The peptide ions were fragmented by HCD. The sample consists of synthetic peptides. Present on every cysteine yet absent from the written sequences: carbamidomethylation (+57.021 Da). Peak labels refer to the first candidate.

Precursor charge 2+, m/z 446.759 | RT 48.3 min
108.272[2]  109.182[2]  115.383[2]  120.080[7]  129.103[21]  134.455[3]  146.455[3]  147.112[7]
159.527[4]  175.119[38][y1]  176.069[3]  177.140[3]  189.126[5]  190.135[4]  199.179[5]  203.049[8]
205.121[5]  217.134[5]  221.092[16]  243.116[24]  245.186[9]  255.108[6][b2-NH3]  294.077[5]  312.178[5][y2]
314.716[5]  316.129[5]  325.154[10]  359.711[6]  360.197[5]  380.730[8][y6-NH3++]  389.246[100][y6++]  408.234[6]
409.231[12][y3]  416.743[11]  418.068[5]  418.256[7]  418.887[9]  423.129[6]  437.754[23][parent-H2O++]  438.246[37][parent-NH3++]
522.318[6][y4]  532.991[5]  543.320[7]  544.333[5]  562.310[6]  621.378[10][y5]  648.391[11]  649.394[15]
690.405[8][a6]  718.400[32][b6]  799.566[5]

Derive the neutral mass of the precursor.
Multiplying (m/z − 1.00728) by 2 gives a neutral mass of 891.503 Da.

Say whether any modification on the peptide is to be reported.
No, none to report.

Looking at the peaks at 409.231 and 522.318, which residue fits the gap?
That is a gap of 113.087, so it matches leucine or isoleucine (L/I) (residue mass 113.084).

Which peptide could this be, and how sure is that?
#1 DRVLPHR, 0.99

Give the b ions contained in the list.
b6.

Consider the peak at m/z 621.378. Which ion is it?
The identity of the m/z 621.378 peak is y5: the last 5 residues (VLPHR), charge 1+.

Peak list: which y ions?
y1, y2, y3, y4, y5 and y6.